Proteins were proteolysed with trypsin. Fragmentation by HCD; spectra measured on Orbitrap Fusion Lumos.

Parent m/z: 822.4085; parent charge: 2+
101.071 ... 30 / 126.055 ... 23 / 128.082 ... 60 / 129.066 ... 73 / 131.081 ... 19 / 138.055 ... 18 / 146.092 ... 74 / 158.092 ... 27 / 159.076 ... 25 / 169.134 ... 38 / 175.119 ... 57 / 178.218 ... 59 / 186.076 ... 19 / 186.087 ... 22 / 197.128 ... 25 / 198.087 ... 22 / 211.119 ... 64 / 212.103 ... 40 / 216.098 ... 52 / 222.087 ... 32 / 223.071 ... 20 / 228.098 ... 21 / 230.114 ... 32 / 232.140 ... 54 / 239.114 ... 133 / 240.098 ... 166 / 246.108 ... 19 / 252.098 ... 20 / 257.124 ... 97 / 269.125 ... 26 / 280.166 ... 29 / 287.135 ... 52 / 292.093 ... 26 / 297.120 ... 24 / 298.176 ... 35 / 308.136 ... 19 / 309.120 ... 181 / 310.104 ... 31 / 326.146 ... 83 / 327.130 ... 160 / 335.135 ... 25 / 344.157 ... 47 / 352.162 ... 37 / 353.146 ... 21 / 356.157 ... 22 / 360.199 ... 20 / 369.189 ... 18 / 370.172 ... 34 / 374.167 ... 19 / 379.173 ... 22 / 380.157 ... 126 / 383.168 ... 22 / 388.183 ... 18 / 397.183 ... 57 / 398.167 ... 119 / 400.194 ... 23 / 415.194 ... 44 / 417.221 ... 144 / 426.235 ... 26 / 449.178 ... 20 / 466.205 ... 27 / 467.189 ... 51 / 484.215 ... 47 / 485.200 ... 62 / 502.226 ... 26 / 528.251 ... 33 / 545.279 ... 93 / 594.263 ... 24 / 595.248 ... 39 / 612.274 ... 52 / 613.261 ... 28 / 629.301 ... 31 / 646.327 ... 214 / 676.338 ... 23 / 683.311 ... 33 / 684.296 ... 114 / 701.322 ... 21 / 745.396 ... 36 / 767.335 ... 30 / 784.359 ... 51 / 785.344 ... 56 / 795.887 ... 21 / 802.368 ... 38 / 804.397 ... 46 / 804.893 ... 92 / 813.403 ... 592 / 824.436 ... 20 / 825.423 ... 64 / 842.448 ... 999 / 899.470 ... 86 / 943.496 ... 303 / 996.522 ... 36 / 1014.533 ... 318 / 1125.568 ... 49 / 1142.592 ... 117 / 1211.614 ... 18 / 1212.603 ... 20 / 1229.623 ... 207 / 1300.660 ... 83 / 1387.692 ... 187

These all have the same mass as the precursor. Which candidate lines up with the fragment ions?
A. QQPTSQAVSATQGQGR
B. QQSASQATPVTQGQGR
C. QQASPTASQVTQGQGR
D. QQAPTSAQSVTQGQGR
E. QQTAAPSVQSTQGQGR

Best fit: B

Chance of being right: 99%
Interpreted peaks: 175.119 (y1 +R), 232.140 (y2 +G), 360.199 (y3 +Q), 417.221 (y4 +G), 545.279 (y5 +Q), 646.327 (y6 +T), 745.396 (y7 +V), 842.448 (y8 +P), 943.496 (y9 +T), 1014.533 (y10 +A), 1142.592 (y11 +Q), 1229.623 (y12 +S), 1300.660 (y13 +A), 1387.692 (y14 +S), 257.124 (b2 +QQ), 344.157 (b3 +S), 415.194 (b4 +A), 502.226 (b5 +S), 701.322 (b7 +QA), 802.368 (b8 +T), 158.092 (y1-NH3), 400.194 (y4-NH3), 528.251 (y5-NH3), 629.301 (y6-NH3), 824.436 (y8-H2O), 825.423 (y8-NH3), 996.522 (y10-H2O), 1125.568 (y11-NH3), 1211.614 (y12-H2O), 1212.603 (y12-NH3), 239.114 (b2-H2O), 240.098 (b2-NH3), 326.146 (b3-H2O), 327.130 (b3-NH3), 397.183 (b4-H2O), 398.167 (b4-NH3), 484.215 (b5-H2O), 485.200 (b5-NH3), 612.274 (b6-H2O), 613.261 (b6-NH3), 683.311 (b7-H2O), 684.296 (b7-NH3), 784.359 (b8-H2O), 785.344 (b8-NH3), 101.071 (a1), 813.403 (precursor-H2O++), 131.081 (int(SA-CO)), 159.076 (int(SA)), 169.134 (int(PV-CO)), 186.087 (int(QG)), 197.128 (int(PV)), 198.087 (int(QS-H2O)), 212.103 (int(TQ-H2O)), 216.098 (int(QS)), 228.098 (int(SAS-H2O)), 230.114 (int(TQ)), 246.108 (int(SAS)), 269.125 (int(QSA-H2O)), 280.166 (int(TPV-H2O)), 287.135 (int(QSA)), 298.176 (int(TPV)), 374.167 (int(QSAS)), 388.183 (int(SQAT)), 426.235 (int(PVTQ))